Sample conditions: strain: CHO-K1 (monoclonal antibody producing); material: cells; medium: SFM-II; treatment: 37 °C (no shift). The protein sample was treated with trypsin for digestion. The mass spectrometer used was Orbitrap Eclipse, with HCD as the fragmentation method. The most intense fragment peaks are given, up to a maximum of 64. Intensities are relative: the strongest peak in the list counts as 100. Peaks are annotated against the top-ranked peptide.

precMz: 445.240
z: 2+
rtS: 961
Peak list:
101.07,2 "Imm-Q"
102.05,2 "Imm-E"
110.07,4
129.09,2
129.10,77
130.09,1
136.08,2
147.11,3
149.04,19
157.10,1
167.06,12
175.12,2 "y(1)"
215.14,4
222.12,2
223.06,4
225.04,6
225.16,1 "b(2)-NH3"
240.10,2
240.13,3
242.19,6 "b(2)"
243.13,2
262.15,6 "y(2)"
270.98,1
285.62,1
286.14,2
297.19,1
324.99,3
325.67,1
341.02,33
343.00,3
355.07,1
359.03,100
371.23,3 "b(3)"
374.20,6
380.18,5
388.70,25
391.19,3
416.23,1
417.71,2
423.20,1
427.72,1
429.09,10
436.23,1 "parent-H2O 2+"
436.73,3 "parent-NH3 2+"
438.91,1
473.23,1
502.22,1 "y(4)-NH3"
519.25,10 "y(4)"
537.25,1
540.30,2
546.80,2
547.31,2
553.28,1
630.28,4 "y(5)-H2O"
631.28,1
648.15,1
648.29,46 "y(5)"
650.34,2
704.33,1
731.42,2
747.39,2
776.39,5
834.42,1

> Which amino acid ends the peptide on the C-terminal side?
That is arginine (R).

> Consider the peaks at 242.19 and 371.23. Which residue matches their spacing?
Observed 129.04, residue mass 129.04, matched to glutamate (E).

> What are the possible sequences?
KLEEQSR (fairly confident, 90%)

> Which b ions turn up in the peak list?
b2 and b3.

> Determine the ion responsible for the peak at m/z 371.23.
Peak at m/z 371.23, assigned b(3): the first 3 residues (KLE), charge 1+.